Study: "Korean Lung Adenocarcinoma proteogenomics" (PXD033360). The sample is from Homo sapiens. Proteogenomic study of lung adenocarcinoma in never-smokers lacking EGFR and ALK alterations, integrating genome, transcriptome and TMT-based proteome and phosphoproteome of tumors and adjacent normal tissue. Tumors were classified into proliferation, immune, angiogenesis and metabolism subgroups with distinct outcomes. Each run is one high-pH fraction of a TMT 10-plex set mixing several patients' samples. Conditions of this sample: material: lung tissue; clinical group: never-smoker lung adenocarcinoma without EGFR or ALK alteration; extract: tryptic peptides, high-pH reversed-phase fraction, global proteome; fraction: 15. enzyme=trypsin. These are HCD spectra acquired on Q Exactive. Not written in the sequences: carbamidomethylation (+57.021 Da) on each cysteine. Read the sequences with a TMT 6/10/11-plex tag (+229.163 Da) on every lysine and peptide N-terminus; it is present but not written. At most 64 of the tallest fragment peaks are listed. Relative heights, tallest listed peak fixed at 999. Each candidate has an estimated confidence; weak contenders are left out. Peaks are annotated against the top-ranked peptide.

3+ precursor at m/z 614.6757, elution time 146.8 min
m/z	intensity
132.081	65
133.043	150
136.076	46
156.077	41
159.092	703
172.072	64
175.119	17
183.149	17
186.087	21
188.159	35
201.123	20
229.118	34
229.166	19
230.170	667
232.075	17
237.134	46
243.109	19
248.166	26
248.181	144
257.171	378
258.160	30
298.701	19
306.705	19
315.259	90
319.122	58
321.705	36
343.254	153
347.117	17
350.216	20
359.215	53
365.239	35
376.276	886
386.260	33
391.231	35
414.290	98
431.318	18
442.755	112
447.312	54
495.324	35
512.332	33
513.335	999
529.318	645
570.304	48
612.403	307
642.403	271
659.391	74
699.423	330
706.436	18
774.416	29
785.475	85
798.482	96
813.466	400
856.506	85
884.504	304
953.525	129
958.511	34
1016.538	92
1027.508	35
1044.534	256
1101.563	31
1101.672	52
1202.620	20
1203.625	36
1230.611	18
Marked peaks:
y1 +K 376.276
y2 +H 513.335
y2++ 257.171
y3 +V 612.403
y3++ 306.705
y4 +W 798.482
y5 +C 958.511
b1 +I 343.254
b2 +A 414.290
b3 +D 529.318
b4 +L 642.403
b5 +G 699.423
b6 +N 813.466
b7 +A 884.504
b8 +C 1044.534
b9 +W 1230.611
y2-H2O 495.324
y4-NH3++ 391.231
b8-NH3 1027.508
a1 315.259
a6 785.475
a7 856.506
a8 1016.538
a9 1202.620
internal GN 172.072
internal NA 186.087
internal DL-CO 201.123
internal DL 229.118
internal AC 232.075
internal VH 237.134
internal GNA 243.109
internal CW-CO 319.122
internal CW 347.117
Imm-C(cam) 133.043
Imm-W 159.092
intact tag 230.170
Hits: {"IADLGNACWVHK": 0.99}
Matched intensity: 86% | Backbone bonds with an ion: 11 of 11